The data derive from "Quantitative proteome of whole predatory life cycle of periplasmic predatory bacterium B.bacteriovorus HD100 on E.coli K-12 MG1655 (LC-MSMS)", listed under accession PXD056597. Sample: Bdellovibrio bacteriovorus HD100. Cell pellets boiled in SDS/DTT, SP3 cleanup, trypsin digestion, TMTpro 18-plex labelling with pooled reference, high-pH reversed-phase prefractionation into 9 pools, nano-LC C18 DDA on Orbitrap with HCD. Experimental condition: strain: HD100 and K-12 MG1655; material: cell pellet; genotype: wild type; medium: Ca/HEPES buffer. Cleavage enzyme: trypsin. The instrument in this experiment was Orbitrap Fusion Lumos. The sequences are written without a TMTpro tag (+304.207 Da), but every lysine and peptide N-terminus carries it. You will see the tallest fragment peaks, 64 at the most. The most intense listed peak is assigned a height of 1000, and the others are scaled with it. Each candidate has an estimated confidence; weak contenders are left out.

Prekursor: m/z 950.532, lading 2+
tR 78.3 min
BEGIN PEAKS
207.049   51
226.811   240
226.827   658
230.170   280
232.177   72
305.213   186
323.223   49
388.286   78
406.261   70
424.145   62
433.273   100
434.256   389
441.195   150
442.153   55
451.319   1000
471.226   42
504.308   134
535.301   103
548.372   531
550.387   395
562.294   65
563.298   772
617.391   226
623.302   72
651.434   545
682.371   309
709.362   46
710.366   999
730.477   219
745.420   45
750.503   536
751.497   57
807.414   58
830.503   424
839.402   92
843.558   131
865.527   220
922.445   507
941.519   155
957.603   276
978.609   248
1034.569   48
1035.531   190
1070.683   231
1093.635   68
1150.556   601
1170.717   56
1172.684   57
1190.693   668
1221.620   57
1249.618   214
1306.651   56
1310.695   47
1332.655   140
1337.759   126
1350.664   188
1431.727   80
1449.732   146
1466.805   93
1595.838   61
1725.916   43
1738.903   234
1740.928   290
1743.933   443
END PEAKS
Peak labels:
- 451.319: y1 +K
- 550.387: y2 +V
- 651.434: y3 +T
- 750.503: y4 +V
- 865.527: y5 +D
- 433.273: y5++
- 978.609: y6 +L
- 1093.635: y7 +D
- 1190.693: y8 +P
- 1337.759: y9 +F
- 1466.805: y10 +E
- 434.256: b1 +E
- 563.298: b2 +E
- 710.366: b3 +F
- 807.414: b4 +P
- 922.445: b5 +D
- 1035.531: b6 +L
- 1150.556: b7 +D
- 1249.618: b8 +V
- 1350.664: b9 +T
- 1449.732: b10 +V
- 1172.684: y8-H2O
- 1332.655: b9-H2O
- 1431.727: b10-H2O
- 406.261: a1
- 535.301: a2
- 682.371: a3
- 941.519: precursor-H2O++
- 441.195: int(PDLD)
- 305.213: whole tag
Peptide matches: {"EEFPDLDVTVK": "99%"}
Mods: only the fixed ones
Formula: C74[13C]14H140N14[15N]4O27
Bonds covered: 10 of 10
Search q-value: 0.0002
Protein: S1 motif domain-containing protein (Bd0954, Q6MPA5)
Position in protein: 431-441
Observed mass: 1899.049 Da
Residues whose order the peaks leave open: none
Probable second peptide in the scan: QALILNLPGQPK (2+), giving b2 504.308, y2 548.372, b3 617.391, b4 730.477, y5 830.503, b5 843.558, b6 957.603, b7 1070.683, y8 1170.717